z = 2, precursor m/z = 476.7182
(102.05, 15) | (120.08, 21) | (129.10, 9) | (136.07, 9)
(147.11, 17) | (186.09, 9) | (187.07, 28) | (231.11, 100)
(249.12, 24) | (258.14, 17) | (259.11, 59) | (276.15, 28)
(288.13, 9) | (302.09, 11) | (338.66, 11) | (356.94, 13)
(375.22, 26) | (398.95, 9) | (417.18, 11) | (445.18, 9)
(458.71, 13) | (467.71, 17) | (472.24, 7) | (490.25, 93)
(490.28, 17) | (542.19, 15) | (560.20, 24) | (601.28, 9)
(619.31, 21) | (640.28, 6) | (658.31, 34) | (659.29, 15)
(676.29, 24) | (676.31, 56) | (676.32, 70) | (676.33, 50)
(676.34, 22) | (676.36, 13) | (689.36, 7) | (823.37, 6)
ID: EFGEDVEK - firm, 99%
Modifications: none
Molecular formula: C41H61N9O17
Monoisotopic mass: 951.4185 Da
Explained intensity: 50%
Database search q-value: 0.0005
Source protein: Ubiquinone biosynthesis accessory factor UbiK (ubiK, Q46868)
Location: 24-31
Taxon: Escherichia coli
Measured neutral mass: 951.422 Da
Order taken from the database: G3-E4, E7-K8
Annotated peaks: 102.05 a1, 129.10 y1-H2O, 249.12 a2, 258.14 y2-H2O, 259.11 b2-H2O, 276.15 y2, 338.66 y6 2+, 375.22 y3, 445.18 b4-H2O, 467.71 parent-H2O 2+, 472.24 y4-H2O, 490.25 y4, 560.20 b5-H2O, 601.28 y5-H2O, 658.31 y6-H2O, 659.29 y6-NH3, 676.32 y6, 823.37 y7

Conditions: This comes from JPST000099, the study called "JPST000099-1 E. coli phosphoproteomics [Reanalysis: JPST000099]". Sample from Escherichia coli. Sample conditions: extract: phosphopeptide enrichment. Proteolysis was carried out with trypsin. Mass spectrometer: TripleTOF 5600.